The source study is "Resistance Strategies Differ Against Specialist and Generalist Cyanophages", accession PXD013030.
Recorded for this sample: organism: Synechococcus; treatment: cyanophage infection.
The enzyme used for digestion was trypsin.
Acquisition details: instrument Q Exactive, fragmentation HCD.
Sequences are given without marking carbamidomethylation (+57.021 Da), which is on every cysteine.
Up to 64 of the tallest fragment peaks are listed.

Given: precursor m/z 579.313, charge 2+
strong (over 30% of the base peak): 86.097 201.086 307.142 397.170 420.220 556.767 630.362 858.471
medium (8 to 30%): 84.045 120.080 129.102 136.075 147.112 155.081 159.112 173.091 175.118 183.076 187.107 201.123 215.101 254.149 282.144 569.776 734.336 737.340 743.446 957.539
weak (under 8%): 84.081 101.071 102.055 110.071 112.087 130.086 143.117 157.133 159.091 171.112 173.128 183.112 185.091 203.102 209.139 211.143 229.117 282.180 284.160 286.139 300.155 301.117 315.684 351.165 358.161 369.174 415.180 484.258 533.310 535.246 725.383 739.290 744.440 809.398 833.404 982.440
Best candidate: EAVDLPLLCK [0.99]
Theoretical neutral mass: 1156.6162 Da; Backbone bonds with an ion: 7 of 9; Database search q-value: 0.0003; Measured neutral mass: 1156.611 Da; Order taken from the database: E1-A2
Peak annotations: 147.11 [y1], 307.14 [y2], 533.31 [y4], 630.36 [y5], 315.68 [y5++], 743.45 [y6], 858.47 [y7], 957.54 [y8], 201.09 [b2], 300.16 [b3], 415.18 [b4], 129.10 [y1-H2O], 130.09 [y1-NH3], 183.08 [b2-H2O], 282.14 [b3-H2O], 397.17 [b4-H2O], 102.06 [a1], 173.09 [a2], 143.12 [int. AV-CO], 171.11 [int. AV], 187.11 [int. VD-CO], 201.12 [int. DL-CO], 211.14 [int. LP], 215.10 [int. VD], 229.12 [int. DL], 286.14 [int. AVD], 484.26 [int. PLLC], 84.05 [imm. E-H2O], 84.08 [imm. K-NH3], 86.10 [imm. L/I]